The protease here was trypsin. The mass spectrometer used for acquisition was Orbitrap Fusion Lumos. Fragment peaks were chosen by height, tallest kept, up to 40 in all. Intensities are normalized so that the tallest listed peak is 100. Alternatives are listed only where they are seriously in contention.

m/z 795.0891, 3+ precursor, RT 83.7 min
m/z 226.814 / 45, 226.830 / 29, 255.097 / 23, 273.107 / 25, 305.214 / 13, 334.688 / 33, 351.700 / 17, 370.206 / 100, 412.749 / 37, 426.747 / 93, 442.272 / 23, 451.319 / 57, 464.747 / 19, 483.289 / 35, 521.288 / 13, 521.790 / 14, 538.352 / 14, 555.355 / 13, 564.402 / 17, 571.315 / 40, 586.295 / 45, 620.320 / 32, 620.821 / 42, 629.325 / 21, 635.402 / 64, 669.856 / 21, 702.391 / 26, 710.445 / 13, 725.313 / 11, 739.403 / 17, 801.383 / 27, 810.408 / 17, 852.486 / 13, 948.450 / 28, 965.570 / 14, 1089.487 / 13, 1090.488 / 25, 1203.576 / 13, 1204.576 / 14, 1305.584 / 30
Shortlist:
1. [TMTpro]-HEPALLIGNWFSQPENAR (confidence 99%)
Precursor error: +2.1 ppm
Matched intensity: 45%
Bonds covered: 10 of 17
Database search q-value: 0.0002
Neutral mass: 2382.245 Da
Labelled peaks: cleaved tag at 305.214; b3^2 at 334.688; b4^2 at 370.206; b5^2 at 426.747; b1 at 442.272; b6^2 at 483.289; b2 at 571.315; y5 at 586.295; b4 at 739.403; y7 at 801.383; b5 at 852.486; y8 at 948.450; b6 at 965.570; y11 at 1305.584